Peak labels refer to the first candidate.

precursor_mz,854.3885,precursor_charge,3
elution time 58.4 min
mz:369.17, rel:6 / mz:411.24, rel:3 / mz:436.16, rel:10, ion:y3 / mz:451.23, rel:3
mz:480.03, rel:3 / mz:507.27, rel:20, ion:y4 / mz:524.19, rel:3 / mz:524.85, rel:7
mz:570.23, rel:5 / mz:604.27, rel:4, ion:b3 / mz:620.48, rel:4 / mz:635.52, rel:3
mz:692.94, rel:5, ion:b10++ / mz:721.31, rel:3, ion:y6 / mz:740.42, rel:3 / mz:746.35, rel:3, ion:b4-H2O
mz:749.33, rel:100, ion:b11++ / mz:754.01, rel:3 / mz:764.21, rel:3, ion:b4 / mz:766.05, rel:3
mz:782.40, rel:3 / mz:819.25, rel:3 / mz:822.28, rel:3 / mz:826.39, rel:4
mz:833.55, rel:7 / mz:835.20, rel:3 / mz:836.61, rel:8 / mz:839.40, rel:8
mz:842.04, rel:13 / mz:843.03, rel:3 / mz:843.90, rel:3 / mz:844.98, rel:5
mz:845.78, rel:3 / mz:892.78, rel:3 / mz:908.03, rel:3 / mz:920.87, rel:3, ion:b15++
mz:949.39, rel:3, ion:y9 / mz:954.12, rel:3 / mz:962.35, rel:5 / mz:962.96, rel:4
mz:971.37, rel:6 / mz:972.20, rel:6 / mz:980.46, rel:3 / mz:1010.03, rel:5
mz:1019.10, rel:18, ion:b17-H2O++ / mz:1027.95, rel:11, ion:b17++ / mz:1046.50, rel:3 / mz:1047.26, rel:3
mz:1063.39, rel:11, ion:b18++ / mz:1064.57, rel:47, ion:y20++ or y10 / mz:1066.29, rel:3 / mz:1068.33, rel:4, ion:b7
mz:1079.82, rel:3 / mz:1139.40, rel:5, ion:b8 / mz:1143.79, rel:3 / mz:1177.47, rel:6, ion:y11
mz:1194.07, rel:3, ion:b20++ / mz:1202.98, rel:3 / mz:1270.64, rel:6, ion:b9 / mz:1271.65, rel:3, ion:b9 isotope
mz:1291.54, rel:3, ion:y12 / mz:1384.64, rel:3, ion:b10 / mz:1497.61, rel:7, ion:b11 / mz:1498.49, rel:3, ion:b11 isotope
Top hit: (+304.21)-EGIC(+57.02)GSC(+57.02)AMNIN(+0.98)GGNTLAC(+57.02)TR (prob. 0.35)
Measured neutral mass: 2560.144 Da

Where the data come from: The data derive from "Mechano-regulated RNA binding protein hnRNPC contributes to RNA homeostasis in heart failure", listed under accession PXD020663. The biological material was derived from Homo sapiens. The enzyme used for digestion was trypsin. Instrument: Orbitrap Fusion Lumos (fragmentation by CID). Fragment m/z values are accurate only to about 0.5.